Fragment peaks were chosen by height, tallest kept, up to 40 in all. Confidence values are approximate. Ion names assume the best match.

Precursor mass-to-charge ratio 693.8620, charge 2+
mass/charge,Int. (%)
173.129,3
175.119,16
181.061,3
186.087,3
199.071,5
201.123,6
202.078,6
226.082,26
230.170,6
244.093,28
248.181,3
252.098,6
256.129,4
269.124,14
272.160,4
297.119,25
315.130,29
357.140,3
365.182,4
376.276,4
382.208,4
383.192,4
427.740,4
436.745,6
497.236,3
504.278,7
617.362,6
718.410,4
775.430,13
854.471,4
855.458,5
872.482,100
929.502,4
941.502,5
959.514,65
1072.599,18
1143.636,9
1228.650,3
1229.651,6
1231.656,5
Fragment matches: 173.129 int LS-CO; 175.119 y1; 186.087 int NA; 201.123 int LS; 226.082 b2-H2O; 244.093 b2; 256.129 int PGT; 272.160 int ALS; 297.119 b3-H2O; 315.130 b3; 427.740 y8-H2O++; 436.745 y8++; 497.236 b5-H2O; 504.278 y4; 617.362 y5; 718.410 y6; 775.430 y7; 854.471 y8-H2O; 855.458 y8-NH3; 872.482 y8; 941.502 y9-H2O; 959.514 y9; 1072.599 y10; 1143.636 y11
Match: ENALSPGTLSLER
Reliability: secure, 99%
Elemental formula: C58H99N17O22 | Theoretical neutral mass: 1385.7151 Da | Backbone bonds with an ion: 9 of 12

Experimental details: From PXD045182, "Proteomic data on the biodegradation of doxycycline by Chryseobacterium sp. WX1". Origin (species): Chryseobacterium sp. P567. Conditions of this sample: strain: WX1; material: cells; time: 24 h; medium: doxycycline degradation medium. Protease for the digest: trypsin. Spectra from Orbitrap Exploris 480, fragmentation method HCD.